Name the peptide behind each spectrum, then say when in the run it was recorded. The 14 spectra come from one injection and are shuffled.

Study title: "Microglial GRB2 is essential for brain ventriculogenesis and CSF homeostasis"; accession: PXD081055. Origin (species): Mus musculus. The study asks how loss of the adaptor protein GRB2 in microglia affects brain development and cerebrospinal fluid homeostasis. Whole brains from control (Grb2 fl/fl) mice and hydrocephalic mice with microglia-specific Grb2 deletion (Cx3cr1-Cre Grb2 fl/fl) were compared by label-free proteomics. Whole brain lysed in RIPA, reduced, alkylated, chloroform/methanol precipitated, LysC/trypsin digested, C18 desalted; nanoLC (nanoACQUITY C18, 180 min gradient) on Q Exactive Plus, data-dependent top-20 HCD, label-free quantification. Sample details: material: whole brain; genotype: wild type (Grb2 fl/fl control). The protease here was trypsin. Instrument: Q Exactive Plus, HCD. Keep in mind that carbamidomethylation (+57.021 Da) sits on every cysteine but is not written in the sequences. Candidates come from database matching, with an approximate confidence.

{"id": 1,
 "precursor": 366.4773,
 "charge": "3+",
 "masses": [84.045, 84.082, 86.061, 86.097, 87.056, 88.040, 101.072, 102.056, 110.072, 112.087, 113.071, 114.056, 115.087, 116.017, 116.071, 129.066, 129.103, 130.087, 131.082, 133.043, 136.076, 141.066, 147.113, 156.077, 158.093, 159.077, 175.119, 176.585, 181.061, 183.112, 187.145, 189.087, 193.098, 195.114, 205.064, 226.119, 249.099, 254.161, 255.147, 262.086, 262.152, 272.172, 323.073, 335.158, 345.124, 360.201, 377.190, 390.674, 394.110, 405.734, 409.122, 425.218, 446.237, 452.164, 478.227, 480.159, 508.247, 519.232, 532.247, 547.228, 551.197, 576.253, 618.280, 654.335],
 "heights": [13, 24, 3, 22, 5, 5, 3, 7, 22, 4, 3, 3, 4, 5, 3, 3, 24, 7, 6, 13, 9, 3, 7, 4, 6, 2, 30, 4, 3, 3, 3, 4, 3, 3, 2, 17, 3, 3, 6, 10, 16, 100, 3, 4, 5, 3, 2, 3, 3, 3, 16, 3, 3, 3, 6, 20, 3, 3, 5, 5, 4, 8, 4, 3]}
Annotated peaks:
175.119,y(1) +R
272.172,y(2) +P
547.228,y(4) +CD
262.086,b(2) +NM[Oxidation]
409.122,b(3) +M[Oxidation]
480.159,b(4) +A
551.197,b(5) +A
158.093,y(1)-NH3
254.161,y(2)-H2O
255.147,y(2)-NH3
345.124,b(3)-CH4SO
87.056,a(1)
452.164,a(4)
88.040,D immonium
112.087,R-NH3 immonium
133.043,C(cam) immonium
Top candidate: NM[Oxidation]M[Oxidation]AACDPR (confidence 99%)
Retention time: 17.6 min

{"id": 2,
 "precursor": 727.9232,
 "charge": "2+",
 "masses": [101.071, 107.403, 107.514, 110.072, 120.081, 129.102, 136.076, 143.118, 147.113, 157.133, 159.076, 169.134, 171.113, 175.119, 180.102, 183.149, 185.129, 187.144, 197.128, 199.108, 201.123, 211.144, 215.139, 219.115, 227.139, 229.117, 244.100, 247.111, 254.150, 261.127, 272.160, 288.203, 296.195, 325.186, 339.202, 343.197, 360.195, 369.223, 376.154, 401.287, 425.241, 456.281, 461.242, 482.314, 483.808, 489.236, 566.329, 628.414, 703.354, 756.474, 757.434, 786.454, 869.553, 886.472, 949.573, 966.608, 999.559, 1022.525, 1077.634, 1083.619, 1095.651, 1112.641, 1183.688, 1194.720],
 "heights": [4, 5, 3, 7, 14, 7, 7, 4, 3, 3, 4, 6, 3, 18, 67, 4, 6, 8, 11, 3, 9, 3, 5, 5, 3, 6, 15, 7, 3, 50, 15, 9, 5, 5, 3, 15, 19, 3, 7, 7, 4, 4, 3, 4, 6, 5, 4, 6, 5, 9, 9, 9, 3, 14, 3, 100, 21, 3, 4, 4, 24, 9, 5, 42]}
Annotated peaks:
175.119,y(1) +R
288.203,y(2) +I
401.287,y(3) +L
628.414,y(5) +NI
756.474,y(6) +Q
869.553,y(7) +L
966.608,y(8) +P
483.808,y(8) 2+
1095.651,y(9) +E
1194.720,y(10) +V
261.127,b(2) +LM[Oxidation]
360.195,b(3) +V
489.236,b(4) +E
949.573,y(8)-NH3
1077.634,y(9)-H2O
197.128,b(2)-CH4SO
296.195,b(3)-CH4SO
425.241,b(4)-CH4SO
461.242,a(4)
183.149,internal PL-CO
201.123,internal VE-CO
211.144,internal PL
219.115,internal M[Oxidation]V-CO
229.117,internal VE
247.111,internal M[Oxidation]V
339.202,internal PLQ
376.154,internal M[Oxidation]VE
566.329,internal PLQNI
101.071,Q immonium
Top candidate: LM[Oxidation]VEPLQNILIR (confidence 99%)
Retention time: 131.8 min

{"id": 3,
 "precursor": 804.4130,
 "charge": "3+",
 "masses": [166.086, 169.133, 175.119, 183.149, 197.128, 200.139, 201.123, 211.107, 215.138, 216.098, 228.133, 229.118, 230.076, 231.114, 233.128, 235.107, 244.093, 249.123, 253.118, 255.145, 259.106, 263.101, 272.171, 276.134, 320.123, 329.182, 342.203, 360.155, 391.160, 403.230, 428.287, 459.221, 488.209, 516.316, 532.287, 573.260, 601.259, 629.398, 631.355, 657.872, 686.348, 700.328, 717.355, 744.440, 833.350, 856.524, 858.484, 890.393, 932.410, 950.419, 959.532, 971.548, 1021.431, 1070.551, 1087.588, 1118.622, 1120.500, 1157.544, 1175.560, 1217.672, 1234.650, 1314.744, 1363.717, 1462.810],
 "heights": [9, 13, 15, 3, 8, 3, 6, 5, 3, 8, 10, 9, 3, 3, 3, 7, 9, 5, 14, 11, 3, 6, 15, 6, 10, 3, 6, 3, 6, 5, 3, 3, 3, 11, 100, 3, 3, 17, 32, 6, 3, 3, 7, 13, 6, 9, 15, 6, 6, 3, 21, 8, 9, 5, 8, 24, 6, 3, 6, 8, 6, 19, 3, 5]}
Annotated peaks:
175.119,y(1) +R
403.230,y(3) +LD
516.316,y(4) +L
629.398,y(5) +L
856.524,y(7) +NL
971.548,y(8) +D
1118.622,y(9) +F
1217.672,y(10) +V
1314.744,y(11) +P
657.872,y(11) 2+
950.419,b(9)
259.106,b(2)-H2O
360.155,b(3)-H2O
833.350,b(8)-H2O
932.410,b(9)-H2O
249.123,a(2)
342.203,internal LLD
459.221,internal PVFD
686.348,internal PVFDNL
Top candidate: EFTGSQNSVFPVFDNLLLLDR (confidence 99%)
Probably mixed in: FDGALNVDLTEFQTNLVPYPR (3+, m/z 803.74): b(2) 263.101, y(2) 272.171, b(3) 320.123, b(4) 391.160, y(4) 532.287, y(5) 631.355, b(7) 717.355, y(6) 744.440, y(7) 858.484, y(8) 959.532, y(9) 1087.588, b(11) 1175.560, y(10) 1234.650
Retention time: 163.6 min

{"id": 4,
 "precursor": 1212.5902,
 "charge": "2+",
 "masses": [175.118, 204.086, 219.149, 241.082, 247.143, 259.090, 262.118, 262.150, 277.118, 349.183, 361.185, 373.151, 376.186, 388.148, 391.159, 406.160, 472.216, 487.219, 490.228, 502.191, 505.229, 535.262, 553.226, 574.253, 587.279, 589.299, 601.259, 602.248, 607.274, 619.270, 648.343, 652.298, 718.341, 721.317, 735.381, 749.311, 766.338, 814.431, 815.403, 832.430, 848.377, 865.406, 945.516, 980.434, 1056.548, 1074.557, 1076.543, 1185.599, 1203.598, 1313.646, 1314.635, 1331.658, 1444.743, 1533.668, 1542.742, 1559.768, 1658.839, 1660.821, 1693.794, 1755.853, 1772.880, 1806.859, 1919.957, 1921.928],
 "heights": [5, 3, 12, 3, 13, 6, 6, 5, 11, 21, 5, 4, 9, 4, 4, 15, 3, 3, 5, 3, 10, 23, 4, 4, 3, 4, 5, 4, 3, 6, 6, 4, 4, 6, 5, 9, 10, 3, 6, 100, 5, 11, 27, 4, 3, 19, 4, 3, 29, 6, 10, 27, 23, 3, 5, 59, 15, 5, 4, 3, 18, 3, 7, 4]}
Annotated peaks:
175.118,y(1) +R
262.150,y(2) +S
349.183,y(3) +S
535.262,y(4) +W
648.343,y(5) +L
735.381,y(6) +S
832.430,y(7) +P
945.516,y(8) +L
1074.557,y(9) +E
1203.598,y(10) +E
1331.658,y(11) +Q
1444.743,y(12) +L
1559.768,y(13) +D
1658.839,y(14) +V
1772.880,y(15) +N
1919.957,y(16) +F
247.143,b(2) +VF
376.186,b(3) +E
505.229,b(4) +E
652.298,b(5) +F
766.338,b(6) +N
865.406,b(7) +V
980.434,b(8) +D
815.403,y(7)-NH3
1056.548,y(9)-H2O
1185.599,y(10)-H2O
1313.646,y(11)-H2O
1314.635,y(11)-NH3
1542.742,y(13)-NH3
1755.853,y(15)-NH3
487.219,b(4)-H2O
749.311,b(6)-NH3
848.377,b(7)-NH3
219.149,a(2)
241.082,internal EE-H2O
259.090,internal EE
262.118,internal FN
277.118,internal FE
361.185,internal FNV
373.151,internal EFN-H2O
388.148,internal FEE-H2O
391.159,internal EFN
406.160,internal FEE
490.228,internal EFNV
553.226,internal FEEF
Top candidate: VFEEFNVDLQEELPSLWSSR (confidence 99%)
Retention time: 157.4 min

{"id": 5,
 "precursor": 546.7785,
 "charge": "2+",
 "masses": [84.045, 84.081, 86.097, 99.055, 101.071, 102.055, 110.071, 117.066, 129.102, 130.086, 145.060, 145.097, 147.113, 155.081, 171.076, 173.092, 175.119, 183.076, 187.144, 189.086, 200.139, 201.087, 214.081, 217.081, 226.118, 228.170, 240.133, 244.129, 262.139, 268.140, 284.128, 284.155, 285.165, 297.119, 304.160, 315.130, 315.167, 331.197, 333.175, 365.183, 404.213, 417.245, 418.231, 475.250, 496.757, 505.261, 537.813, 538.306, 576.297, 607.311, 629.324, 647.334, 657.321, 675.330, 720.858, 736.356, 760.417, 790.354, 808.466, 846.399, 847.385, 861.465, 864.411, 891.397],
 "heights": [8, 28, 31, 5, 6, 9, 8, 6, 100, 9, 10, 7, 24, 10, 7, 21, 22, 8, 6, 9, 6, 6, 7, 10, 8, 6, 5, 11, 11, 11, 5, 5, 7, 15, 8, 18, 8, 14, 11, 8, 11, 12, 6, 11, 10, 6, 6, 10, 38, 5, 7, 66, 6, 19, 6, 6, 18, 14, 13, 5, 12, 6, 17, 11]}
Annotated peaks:
147.113,y(1) +K
262.139,y(2) +D
333.175,y(3) +A
404.213,y(4) +A
475.250,y(5) +A
576.297,y(6) +T
647.334,y(7) +A
760.417,y(8) +I
861.465,y(9) +T
145.060,b(2) +GS
129.102,y(1)-H2O
130.086,y(1)-NH3
244.129,y(2)-H2O
315.167,y(3)-H2O
629.324,y(7)-H2O
214.081,b(3)-H2O
315.130,b(4)-H2O
117.066,a(2)
84.081,K-NH3 immonium
86.097,L/I immonium
Top candidate: GSSTIATAAADK (confidence 99%)
Retention time: 26.5 min

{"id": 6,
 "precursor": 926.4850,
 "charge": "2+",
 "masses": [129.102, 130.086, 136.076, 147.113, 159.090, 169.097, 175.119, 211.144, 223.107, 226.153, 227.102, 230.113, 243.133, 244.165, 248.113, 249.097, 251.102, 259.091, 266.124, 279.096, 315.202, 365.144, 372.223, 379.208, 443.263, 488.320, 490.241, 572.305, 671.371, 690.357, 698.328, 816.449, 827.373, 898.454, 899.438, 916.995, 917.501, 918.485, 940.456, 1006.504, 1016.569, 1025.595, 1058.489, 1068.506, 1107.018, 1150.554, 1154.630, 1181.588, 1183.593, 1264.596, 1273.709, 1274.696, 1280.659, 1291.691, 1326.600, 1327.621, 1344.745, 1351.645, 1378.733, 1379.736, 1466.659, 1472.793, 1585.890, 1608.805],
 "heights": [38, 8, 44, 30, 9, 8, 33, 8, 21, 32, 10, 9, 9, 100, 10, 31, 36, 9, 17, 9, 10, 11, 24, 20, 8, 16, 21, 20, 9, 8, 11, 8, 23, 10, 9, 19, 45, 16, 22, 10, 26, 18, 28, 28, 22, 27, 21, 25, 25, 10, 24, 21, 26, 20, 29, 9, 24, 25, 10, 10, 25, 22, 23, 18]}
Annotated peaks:
147.113,y(1) +K
244.165,y(2) +P
315.202,y(3) +A
372.223,y(4) +G
572.305,y(6) +AE
671.371,y(7) +V
1025.595,y(10) +IQL
1154.630,y(11) +E
1291.691,y(12) +H
1378.733,y(13) +S
698.328,b(7)
827.373,b(8) +E
940.456,b(9) +I
1068.506,b(10) +Q
1181.588,b(11) +L
1280.659,b(12) +V
1608.805,b(16)
129.102,y(1)-H2O
130.086,y(1)-NH3
226.153,y(2)-H2O
1273.709,y(12)-H2O
230.113,internal GTA
1379.736,y(13) isotope
Top candidate: LGTAMSHEIQLVAEGAPK (confidence 99%)
Retention time: 99.3 min

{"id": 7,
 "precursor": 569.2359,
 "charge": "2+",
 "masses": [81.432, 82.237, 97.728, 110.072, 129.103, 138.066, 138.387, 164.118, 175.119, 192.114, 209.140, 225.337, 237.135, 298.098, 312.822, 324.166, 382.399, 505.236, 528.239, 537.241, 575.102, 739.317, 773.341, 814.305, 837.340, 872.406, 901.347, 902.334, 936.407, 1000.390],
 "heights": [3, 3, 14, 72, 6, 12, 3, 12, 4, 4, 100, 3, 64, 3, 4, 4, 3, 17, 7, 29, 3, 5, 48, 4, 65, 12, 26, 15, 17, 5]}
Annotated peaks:
175.119,y(1) +R
814.305,y(6)
901.347,y(7) +S
1000.390,y(8) +V
237.135,b(2) +HV
324.166,b(3) +S
837.340,y(7)-CH4SO
936.407,y(8)-CH4SO
209.140,a(2)
537.241,p-CH4SO 2+
110.072,H immonium
Top candidate: HVSSEEM[Oxidation]M[Oxidation]R (confidence 99%)
Retention time: 16.5 min

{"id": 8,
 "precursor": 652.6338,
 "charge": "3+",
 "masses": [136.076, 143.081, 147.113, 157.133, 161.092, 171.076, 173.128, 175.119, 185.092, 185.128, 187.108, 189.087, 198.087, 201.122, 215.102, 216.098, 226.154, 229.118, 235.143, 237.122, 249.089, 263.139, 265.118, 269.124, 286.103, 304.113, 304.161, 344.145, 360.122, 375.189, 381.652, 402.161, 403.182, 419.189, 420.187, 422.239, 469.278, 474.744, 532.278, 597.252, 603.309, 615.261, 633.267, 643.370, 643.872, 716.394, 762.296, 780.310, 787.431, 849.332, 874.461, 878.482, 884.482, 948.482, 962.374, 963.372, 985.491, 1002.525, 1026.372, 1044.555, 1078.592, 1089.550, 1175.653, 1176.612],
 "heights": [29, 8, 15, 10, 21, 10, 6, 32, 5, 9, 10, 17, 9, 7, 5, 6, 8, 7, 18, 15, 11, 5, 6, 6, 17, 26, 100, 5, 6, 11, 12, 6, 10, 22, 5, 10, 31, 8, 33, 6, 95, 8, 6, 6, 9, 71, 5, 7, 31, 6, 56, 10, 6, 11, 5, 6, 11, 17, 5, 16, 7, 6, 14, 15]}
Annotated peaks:
175.119,y(1) +R
304.161,y(2) +E
419.189,y(3) +D
603.309,y(5) +AL
716.394,y(6) +L
787.431,y(7) +A
874.461,y(8) +S
1002.525,y(9) +Q
1089.550,y(10) +S
189.087,b(2) +TS
304.113,b(3) +D
403.182,b(4) +V
633.267,b(6) +ET
780.310,b(7) +M[Oxidation]
402.161,y(3)-NH3
985.491,y(9)-NH3
171.076,b(2)-H2O
286.103,b(3)-H2O
615.261,b(6)-H2O
762.296,b(7)-H2O
849.332,b(8)-H2O
161.092,a(2)
375.189,a(4)
157.133,internal AL-CO
185.128,internal AL
187.108,internal DV-CO
198.087,internal SQ-H2O
201.122,internal VE-CO
215.102,internal DV
216.098,internal SQ
229.118,internal VE
249.089,internal TM[Oxidation]
344.145,internal DVE
Top candidate: TSDVETM[Oxidation]SSQSALALDER (confidence 99%)
Retention time: 60.5 min

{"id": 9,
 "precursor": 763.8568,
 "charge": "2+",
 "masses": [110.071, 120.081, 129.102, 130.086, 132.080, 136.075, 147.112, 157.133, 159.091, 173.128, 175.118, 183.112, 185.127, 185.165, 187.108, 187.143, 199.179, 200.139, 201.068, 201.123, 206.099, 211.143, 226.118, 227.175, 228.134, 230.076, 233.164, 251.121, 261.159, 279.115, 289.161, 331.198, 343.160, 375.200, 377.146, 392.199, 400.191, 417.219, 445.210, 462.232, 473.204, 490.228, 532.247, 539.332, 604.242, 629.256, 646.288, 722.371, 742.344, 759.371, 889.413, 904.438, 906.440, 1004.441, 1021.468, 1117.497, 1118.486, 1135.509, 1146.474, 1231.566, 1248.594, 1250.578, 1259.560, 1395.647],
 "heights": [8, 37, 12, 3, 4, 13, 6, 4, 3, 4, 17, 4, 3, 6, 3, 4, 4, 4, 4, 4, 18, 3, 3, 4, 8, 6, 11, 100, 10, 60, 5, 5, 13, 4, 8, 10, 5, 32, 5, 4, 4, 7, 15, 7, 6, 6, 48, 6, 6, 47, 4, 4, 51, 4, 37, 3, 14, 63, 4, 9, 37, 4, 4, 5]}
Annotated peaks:
175.118,y(1) +R
289.161,y(2) +N
417.219,y(3) +Q
532.247,y(4) +D
646.288,y(5) +N
759.371,y(6) +L
906.440,y(7) +F
1021.468,y(8) +D
1135.509,y(9) +N
1248.594,y(10) +L
279.115,b(2) +MF
392.199,b(3) +L
400.191,y(3)-NH3
629.256,y(5)-NH3
742.344,y(6)-NH3
889.413,y(7)-NH3
445.210,y(7)-NH3 2+
1004.441,y(8)-NH3
1117.497,y(9)-H2O
1118.486,y(9)-NH3
1231.566,y(10)-NH3
604.242,b(5)-NH3
251.121,a(2)
200.139,internal LN-CO
228.134,internal LN
230.076,internal ND
233.164,internal FL-CO
261.159,internal FL
343.160,internal LND
375.200,internal FLN
377.146,internal NDF
490.228,internal FLND
120.081,F immonium
Top candidate: MFLNDFLNDQNR (confidence 99%)
Retention time: 126.9 min

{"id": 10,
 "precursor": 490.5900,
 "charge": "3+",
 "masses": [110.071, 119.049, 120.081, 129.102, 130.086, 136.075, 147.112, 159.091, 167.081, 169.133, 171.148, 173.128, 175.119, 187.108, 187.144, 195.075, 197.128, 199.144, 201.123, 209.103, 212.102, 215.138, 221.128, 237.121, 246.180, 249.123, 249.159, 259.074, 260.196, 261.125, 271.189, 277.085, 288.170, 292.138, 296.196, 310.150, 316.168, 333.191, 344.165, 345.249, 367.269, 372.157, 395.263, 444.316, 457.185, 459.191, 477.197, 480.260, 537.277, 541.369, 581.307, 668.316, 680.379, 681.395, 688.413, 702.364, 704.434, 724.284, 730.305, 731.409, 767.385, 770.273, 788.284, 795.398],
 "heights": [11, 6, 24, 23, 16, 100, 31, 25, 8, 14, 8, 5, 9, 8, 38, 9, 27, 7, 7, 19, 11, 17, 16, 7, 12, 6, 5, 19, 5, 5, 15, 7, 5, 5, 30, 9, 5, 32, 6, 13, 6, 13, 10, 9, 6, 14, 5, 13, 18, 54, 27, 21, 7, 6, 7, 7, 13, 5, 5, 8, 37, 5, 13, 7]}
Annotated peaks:
147.112,y(1) +K
246.180,y(2) +V
345.249,y(3) +V
173.128,y(3) 2+
444.316,y(4) +V
541.369,y(5) +P
271.189,y(5) 2+
704.434,y(6) +Y
277.085,b(2) +EM[Oxidation]
477.197,b(4) +LS
129.102,y(1)-H2O
130.086,y(1)-NH3
259.074,b(2)-H2O
372.157,b(3)-H2O
459.191,b(4)-H2O
296.196,internal PVV
395.263,internal PVVV
136.075,Y immonium
Top candidate: EM[Oxidation]LSSTTYPVVVK (confidence 99%)
Probably mixed in: AHTM[Oxidation]TDDVTFWK (3+, m/z 489.89): b(2) 209.103, b(3) 310.150, y(2) 333.191, b(4) 457.185, y(3) 480.260, y(4) 581.307, y(5) 680.379, b(7) 788.284, y(6) 795.398
Retention time: 70.4 min

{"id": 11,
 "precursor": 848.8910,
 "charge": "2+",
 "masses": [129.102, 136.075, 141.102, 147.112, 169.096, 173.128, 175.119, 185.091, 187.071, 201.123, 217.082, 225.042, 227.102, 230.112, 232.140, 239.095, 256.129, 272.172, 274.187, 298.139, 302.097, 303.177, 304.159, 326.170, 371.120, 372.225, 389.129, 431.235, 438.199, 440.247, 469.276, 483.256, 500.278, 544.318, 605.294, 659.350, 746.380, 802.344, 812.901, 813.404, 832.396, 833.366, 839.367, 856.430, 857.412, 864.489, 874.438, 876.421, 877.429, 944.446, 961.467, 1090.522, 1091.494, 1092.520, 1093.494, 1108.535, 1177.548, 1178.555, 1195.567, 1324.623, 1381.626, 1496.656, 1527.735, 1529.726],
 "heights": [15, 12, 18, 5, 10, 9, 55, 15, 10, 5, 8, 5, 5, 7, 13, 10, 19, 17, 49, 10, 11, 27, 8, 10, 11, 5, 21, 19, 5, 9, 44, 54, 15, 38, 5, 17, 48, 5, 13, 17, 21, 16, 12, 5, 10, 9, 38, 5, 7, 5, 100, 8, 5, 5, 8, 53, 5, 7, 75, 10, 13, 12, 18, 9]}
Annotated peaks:
175.119,y(1) +R
232.140,y(2) +G
303.177,y(3) +A
431.235,y(4) +Q
544.318,y(5) +L
659.350,y(6) +D
746.380,y(7) +S
874.438,y(8) +Q
961.467,y(9) +S
1108.535,y(10) +F
1195.567,y(11) +S
1381.626,y(13) +GE
1496.656,y(14) +D
201.123,b(2) +LS
856.430,y(8)-H2O
857.412,y(8)-NH3
944.446,y(9)-NH3
1090.522,y(10)-H2O
1177.548,y(11)-H2O
298.139,b(3)-H2O
173.128,a(2)
187.071,internal GE
217.082,internal ES
302.097,internal DGE
389.129,internal SDGE
1178.555,y(11)-H2O isotope
Top candidate: LSDGESFSQSDLQAGR (confidence 99%)
Retention time: 59.0 min

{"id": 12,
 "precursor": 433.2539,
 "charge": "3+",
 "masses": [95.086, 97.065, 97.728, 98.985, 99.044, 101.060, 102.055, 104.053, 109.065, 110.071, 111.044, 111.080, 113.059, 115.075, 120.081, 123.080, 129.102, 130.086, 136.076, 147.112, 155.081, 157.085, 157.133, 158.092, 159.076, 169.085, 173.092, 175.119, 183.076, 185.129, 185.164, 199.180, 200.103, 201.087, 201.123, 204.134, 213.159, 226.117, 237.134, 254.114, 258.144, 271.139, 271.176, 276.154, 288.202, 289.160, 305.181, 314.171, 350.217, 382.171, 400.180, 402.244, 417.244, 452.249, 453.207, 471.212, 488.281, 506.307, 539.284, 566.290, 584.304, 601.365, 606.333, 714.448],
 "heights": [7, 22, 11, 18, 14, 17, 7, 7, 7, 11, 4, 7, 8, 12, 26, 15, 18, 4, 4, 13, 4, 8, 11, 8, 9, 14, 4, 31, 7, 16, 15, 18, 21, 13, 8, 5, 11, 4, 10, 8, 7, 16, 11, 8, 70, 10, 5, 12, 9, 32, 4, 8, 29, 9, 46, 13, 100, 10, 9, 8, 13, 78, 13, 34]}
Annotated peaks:
175.119,y(1) +R
288.202,y(2) +L
417.244,y(3) +E
488.281,y(4) +A
601.365,y(5) +L
714.448,y(6) +L
201.087,b(2) +EA
400.180,b(4) +AQ
584.304,b(6) +AL
158.092,y(1)-NH3
271.176,y(2)-NH3
183.076,b(2)-H2O
254.114,b(3)-H2O
382.171,b(4)-H2O
453.207,b(5)-H2O
566.290,b(6)-H2O
102.055,a(1)
173.092,a(2)
157.133,internal AL-CO
185.129,internal AL
200.103,internal AQ
271.139,internal AAQ
314.171,internal LAE
Top candidate: EAAQALLLAELR (confidence 99%)
Retention time: 122.0 min

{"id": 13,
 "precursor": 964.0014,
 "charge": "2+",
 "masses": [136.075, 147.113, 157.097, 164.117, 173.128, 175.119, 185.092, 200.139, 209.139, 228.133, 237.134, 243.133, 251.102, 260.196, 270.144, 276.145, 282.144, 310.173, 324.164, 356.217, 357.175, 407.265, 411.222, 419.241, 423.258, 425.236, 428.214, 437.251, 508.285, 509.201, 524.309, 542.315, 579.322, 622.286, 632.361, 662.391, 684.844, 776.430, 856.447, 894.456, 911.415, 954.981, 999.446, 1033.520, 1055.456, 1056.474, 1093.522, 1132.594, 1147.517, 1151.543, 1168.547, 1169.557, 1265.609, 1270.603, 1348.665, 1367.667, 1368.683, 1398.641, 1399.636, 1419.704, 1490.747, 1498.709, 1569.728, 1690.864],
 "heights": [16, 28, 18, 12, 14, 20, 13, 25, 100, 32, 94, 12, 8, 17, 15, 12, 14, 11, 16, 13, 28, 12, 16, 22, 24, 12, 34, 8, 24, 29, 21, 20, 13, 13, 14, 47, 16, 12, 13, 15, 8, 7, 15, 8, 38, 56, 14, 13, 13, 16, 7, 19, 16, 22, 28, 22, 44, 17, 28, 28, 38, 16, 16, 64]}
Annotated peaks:
147.113,y(1) +K
260.196,y(2) +L
407.265,y(3) +F
662.391,y(6) +PAS
776.430,y(7) +N
1033.520,y(9) +EQ
1132.594,y(10) +V
1348.665,y(12) +SE
1419.704,y(13) +A
1490.747,y(14) +A
1690.864,y(16) +SI
237.134,b(2) +HV
324.164,b(3) +S
437.251,b(4) +I
508.285,b(5) +A
579.322,b(6) +A
894.456,b(9) +SEV
1265.609,b(12) +EQN
419.241,b(4)-H2O
209.139,a(2)
954.981,p-H2O 2+
Top candidate: HVSIAASEVEQNPASFLK (confidence 99%)
Probably mixed in: NLEAVETLGSTSTICSDK (2+, m/z 962.96): b(2) 228.133, b(3) 357.175, b(4) 428.214, y(4) 509.201, y(5) 622.286, y(8) 911.415, y(11) 1168.547, y(13) 1398.641
Retention time: 97.2 min

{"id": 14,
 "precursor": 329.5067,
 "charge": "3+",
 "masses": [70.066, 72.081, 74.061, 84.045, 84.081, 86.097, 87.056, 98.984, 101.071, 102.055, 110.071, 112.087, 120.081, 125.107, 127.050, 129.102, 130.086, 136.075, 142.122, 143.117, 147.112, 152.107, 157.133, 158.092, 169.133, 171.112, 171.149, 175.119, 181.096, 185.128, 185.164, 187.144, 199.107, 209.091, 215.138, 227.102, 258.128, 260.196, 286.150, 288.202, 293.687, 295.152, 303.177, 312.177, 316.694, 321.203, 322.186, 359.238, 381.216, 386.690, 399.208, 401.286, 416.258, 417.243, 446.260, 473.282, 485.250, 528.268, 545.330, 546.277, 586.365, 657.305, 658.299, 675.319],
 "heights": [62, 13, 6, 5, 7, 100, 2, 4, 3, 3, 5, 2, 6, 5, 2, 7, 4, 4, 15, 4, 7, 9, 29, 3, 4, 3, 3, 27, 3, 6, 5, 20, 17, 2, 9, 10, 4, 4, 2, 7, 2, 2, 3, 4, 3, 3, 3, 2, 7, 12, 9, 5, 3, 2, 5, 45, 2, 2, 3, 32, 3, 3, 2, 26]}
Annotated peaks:
175.119,y(1) +R
312.177,y(2) +H
399.208,y(3) +S
546.277,y(4) +F
675.319,y(5) +E
386.690,y(6) 2+ +P
258.128,y(6) 3+
215.138,b(2) +LT
158.092,y(1)-NH3
295.152,y(2)-NH3
528.268,y(4)-H2O
657.305,y(5)-H2O
658.299,y(5)-NH3
187.144,a(2)
171.112,internal TP-CO
181.096,internal TP-H2O
199.107,internal TP
209.091,internal PE-H2O
227.102,internal PE
70.066,P immonium
74.061,T immonium
84.045,E-H2O immonium
86.097,L/I immonium
102.055,E immonium
110.071,H immonium
112.087,R-NH3 immonium
120.081,F immonium
Top candidate: LTPEFSHR (confidence 99%)
Retention time: 33.6 min